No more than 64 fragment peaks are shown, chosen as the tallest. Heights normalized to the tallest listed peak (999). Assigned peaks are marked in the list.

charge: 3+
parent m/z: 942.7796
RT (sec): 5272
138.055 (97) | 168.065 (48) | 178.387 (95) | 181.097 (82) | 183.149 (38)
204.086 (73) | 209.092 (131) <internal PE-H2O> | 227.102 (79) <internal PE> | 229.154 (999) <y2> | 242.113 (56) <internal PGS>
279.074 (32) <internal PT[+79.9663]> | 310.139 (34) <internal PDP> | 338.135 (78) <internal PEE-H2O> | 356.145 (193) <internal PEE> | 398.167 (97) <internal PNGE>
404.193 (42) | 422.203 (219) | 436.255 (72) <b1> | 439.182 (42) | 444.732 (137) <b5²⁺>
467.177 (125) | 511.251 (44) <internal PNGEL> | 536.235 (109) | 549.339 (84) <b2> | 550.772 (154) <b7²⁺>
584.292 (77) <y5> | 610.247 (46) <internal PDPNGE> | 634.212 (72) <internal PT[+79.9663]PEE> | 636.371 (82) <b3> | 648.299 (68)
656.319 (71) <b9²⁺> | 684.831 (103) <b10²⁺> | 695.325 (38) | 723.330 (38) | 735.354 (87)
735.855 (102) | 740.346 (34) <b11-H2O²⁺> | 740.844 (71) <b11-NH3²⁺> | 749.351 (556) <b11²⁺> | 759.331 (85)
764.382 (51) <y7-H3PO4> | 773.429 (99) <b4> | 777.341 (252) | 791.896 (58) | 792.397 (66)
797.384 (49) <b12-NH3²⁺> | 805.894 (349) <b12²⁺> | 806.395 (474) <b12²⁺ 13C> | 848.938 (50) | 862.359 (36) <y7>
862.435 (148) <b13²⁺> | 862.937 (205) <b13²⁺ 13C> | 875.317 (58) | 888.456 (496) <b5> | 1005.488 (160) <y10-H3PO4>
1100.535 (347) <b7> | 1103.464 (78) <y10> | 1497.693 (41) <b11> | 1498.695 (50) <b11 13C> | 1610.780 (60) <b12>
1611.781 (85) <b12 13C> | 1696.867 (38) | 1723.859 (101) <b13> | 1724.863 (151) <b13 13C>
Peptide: [+304.2071]-MLSHDPDPNGELLPGSPT[+79.9663]PEEPI - uncertain; [+304.2071]-MLSHDPDPNGELLPGS[+79.9663]PTPEEPI - uncertain
Too few site-determining ions to place the modification firmly.
Measured neutral mass: 2825.317 Da

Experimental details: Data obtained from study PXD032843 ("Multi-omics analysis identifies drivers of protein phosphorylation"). Sample source (organism): Mus musculus. The proteins underwent trypsin digestion. MS/MS fragmentation: HCD.